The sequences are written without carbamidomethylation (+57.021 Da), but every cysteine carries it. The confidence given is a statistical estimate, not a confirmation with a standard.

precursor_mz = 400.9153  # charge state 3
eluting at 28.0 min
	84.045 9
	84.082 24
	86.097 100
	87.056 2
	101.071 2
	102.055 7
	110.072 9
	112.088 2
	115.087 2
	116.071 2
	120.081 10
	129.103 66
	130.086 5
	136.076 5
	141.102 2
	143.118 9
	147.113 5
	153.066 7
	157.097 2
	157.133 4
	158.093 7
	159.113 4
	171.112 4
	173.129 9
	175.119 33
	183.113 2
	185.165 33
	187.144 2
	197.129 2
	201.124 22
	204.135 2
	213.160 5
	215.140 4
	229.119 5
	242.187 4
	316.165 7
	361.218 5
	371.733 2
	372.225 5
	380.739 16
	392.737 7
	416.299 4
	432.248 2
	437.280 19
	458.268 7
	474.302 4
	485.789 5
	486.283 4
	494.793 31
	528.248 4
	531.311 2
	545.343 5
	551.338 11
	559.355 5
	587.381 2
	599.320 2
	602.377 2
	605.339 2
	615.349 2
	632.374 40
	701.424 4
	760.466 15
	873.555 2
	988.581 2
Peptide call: VIDLKSELKR
Posterior probability: 99%
Chemical formula: C53H97N15O16
Error: +0.2 ppm
Protein match: SAFB-like transcription modulator (SLTM, Q9NWH9)
Protein positions: 27-36
Observed mass: 1199.724 Da
Residues whose order the peaks leave open: L8-K9
Peaks accounted for: immonium E-H2O (84.045), immonium K-NH3 (84.082), immonium L/I (86.097), immonium E (102.055), immonium R-NH3 (112.088), y1-NH3 (158.093), y1 (175.119), a2 (185.165), int(ID-CO) (201.124), b2 (213.160), int(ID) (229.119), int(LK) (242.187), y6-H2O++ (371.733), y6-NH3++ (372.225), y6++ (380.739), y3 (416.299), y7++ (437.280), y8-H2O++ (485.789), y8-NH3++ (486.283), y8++ (494.793), y4 (545.343), y9++ (551.338), y5-NH3 (615.349), y5 (632.374), y6 (760.466), y7 (873.555), y8 (988.581)

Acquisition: The sample material stems from Homo sapiens. Sample conditions: strain: THP-1; material: nuclear lysate; treatment: anti-QKI5 immunoprecipitation. Enzyme: trypsin. MS/MS on Q Exactive, fragmentation by HCD.